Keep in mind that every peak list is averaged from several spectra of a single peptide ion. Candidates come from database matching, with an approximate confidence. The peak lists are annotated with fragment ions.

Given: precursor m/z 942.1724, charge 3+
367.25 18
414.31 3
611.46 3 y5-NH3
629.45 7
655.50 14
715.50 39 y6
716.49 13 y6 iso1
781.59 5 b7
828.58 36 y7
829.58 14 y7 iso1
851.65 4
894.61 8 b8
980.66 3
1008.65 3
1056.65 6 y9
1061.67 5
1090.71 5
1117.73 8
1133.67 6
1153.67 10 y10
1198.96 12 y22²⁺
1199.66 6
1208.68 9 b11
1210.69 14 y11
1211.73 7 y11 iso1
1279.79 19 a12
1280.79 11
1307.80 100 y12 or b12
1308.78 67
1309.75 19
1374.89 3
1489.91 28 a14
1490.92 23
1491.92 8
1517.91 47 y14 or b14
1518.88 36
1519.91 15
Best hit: DLAEPVRLPGC(cam)VPIPGPDIISPLQDR
Match probability: 0.90
Intensity explained: 58% | Cleavages seen: 9 of 25

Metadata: The sample comes from Zea mays. Fragmentation was done with HCD. Low-resolution MS/MS; allow 0.5 m/z on fragment masses.